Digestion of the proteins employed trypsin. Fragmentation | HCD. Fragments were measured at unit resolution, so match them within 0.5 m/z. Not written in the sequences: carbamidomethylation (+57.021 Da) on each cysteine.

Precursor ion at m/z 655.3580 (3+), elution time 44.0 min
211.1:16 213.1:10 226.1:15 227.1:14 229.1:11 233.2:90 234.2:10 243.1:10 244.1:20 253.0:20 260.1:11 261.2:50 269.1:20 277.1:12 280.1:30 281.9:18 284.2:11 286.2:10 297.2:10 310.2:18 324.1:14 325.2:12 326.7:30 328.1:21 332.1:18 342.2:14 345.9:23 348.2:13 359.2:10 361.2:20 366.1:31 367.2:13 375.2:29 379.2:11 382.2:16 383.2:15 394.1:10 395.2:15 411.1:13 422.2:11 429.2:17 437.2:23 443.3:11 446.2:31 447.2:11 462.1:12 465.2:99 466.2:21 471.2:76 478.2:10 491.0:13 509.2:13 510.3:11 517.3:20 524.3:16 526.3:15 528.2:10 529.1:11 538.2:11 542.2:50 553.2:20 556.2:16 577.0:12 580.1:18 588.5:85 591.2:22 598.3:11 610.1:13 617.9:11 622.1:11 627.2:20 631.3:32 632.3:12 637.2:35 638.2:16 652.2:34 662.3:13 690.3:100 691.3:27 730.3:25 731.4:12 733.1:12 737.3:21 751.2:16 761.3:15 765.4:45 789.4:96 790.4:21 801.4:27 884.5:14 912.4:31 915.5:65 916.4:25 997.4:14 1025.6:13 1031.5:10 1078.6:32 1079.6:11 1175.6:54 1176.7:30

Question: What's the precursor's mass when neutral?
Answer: 1963.052 Da, obtained as 3 × (m/z − 1.00728).

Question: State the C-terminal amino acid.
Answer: That is lysine (K).

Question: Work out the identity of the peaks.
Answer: 260.1 y(2) +LK, 361.2 y(3) +T, 517.3 y(5) +GV, 631.3 y(6) +N, 730.3 y(7) +V, 801.4 y(8) +A, 915.5 y(9) +N, 1078.6 y(10) +Y, 1175.6 y(11) +P, 588.5 y(11)²⁺, 253.0 b(2) +HD, 366.1 b(3) +L, 465.2 b(4) +V, 233.2 b(4)²⁺, 690.3 b(7) +PAG, 789.4 b(8) +V, 395.2 b(8)²⁺, 617.9 b(12)²⁺, 243.1 y(2)-NH3, 1031.5 b(10)-H2O, 437.2 a(4), 466.2 b(4) M+1, 632.3 y(6) M+1, 691.3 b(7) M+1, 731.4 y(7) M+1, 790.4 b(8) M+1, 916.4 y(9) M+1, 1079.6 y(10) M+1, 1176.7 y(11) M+1

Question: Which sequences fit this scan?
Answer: HDLVPAGVPYNAVNGVTLK 99%

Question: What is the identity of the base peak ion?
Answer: Assignment for m/z 690.3: b(7), i.e. the first 7 residues (HDLVPAG), charge 1+.

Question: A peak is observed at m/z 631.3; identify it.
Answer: Assignment for m/z 631.3: y(6), i.e. the last 6 residues (NGVTLK), charge 1+.

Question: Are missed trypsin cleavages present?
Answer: Count: 0.